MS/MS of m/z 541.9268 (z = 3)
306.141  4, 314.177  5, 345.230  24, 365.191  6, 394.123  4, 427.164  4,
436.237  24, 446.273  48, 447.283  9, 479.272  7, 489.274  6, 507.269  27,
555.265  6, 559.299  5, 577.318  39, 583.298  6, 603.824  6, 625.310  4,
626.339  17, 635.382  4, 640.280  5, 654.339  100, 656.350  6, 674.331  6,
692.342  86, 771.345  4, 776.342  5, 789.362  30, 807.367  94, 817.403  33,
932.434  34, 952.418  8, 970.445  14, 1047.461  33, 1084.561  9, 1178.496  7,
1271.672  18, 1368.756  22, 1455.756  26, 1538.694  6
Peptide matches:
* GVHAAAFYDDMTLGR - very high
PTMs: none
Formula: C71H106N20O22S
Error: +4.6 ppm
Share of listed intensity explained: 79%
Measured neutral mass: 1622.759 Da
Cleavage: one end was not made by the enzyme
What each peak is: [(345.230, "y3"), (365.191, "b4"), (436.237, "b5"), (446.273, "y4"), (479.272, "a6"), (507.269, "b6"), (559.299, "y5-H2O"), (577.318, "y5"), (640.280, "b12(2+)"), (654.339, "b7"), (674.331, "y6-H2O"), (692.342, "y6"), (789.362, "y7-H2O"), (807.367, "y7"), (817.403, "b8"), (932.434, "b9"), (952.418, "y8-H2O"), (970.445, "y8"), (1047.461, "b10"), (1178.496, "b11")]

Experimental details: The specimen is from Phytophthora nicotianae. Recorded for this sample: material: zoospore flagella membrane fraction; time: zoospore stage; medium: V8 liquid medium, then 2% water agar for 7 days, zoospores released in water; extract: membrane-enriched (Mem-PER), SDS-PAGE gel band in-gel tryptic digest. Proteins were cut into peptides with trypsin. Measured on timsTOF Pro.